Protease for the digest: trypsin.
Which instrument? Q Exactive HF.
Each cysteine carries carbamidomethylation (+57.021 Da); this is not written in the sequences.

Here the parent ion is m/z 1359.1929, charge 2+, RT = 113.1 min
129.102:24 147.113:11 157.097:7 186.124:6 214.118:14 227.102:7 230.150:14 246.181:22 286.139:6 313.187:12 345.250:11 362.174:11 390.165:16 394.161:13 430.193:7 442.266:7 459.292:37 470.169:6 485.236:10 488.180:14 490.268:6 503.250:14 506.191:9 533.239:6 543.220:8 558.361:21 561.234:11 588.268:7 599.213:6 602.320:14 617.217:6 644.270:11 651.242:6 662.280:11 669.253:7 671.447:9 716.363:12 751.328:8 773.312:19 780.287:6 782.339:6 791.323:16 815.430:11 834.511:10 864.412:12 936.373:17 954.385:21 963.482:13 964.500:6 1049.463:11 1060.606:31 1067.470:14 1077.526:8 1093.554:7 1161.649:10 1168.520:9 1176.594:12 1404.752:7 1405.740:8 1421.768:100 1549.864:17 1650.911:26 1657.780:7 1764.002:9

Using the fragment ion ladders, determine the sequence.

With a charge of 2+, the precursor at m/z 1359.1929 amounts to 2716.371 Da as a neutral molecule.

The y series goes from the C-terminus, and its starting value is water plus a proton (19.018):
y1 147.113: +128.095 = K
y2 246.181: +99.068 = V
y3 345.250: +99.069 = V
y4 459.292: +114.042 = N
y5 558.361: +99.069 = V
y6 671.447: +113.086 = L/I
y7 834.511: +163.064 = Y
y9 1060.606: +226.095 = a mass that would fit E + P
y10 1161.649: +101.043 = T
y12 1421.768: +260.119 = a mass that would fit L/I + M(+15.99), or P + Y
y13 1549.864: +128.096 = K
y14 1650.911: +101.047 = T
y15 1764.002: +113.091 = L/I
The whole peptide (MH+) lies 953.38 above the last y ion, matching an unresolved gap

The b series is read from the N-terminus and starts from a proton (1.007):
b(n) 157.097: +156.090 = a mass that would fit R, or G + V
b(n) 286.139: +129.042 = E
b(n) 430.193: +144.054 = a mass that would fit G + S
b(n) 561.234: +131.041 = M
b(n) 662.280: +101.046 = T
b(n) 791.323: +129.043 = E
b(n) 954.385: +163.062 = Y
b(n) 1067.470: +113.085 = L/I
b(n) 1168.520: +101.050 = T
b(n) 1657.780: +489.260 = an unresolved gap

Putting the steps together: [156.090 Da]E[144.054 Da]MTEYLTK[260.119 Da]T[226.095 Da]YLVNVVK. This is not a full sequence. Read L as L or I.

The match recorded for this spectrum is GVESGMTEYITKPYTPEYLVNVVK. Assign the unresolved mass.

GV weighs 156.090, for the gap of 156.090.
SG weighs 144.053, for the gap of 144.054.
PY weighs 260.116, for the gap of 260.119.
PE weighs 226.095, for the gap of 226.095.
Total: 2716.367 Da calculated, 2716.371 Da from the precursor.

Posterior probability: 99%
Fragment assignments:
147.113: y1
246.181: y2
345.250: y3
459.292: y4
558.361: y5
671.447: y6
834.511: y7
1060.606: y9
1161.649: y10
1421.768: y12
1549.864: y13
1650.911: y14
1764.002: y15
157.097: b2
286.139: b3
430.193: b5
561.234: b6
662.280: b7
791.323: b8
954.385: b9
1067.470: b10
1168.520: b11
1657.780: b15
442.266: y4-NH3
1404.752: y12-NH3
543.220: b6-H2O
644.270: b7-H2O
773.312: b8-H2O
936.373: b9-H2O
1049.463: b10-H2O
129.102: a2
533.239: a6
186.124: internal VN-CO
214.118: internal VN
227.102: internal PE
230.150: internal TK
313.187: internal VNV
362.174: internal PYT
390.165: internal PEY
394.161: internal TEY
490.268: internal TKPY
503.250: internal PEYL
588.268: internal PYTPE
602.320: internal PEYLV
716.363: internal PEYLVN
751.328: internal PYTPEY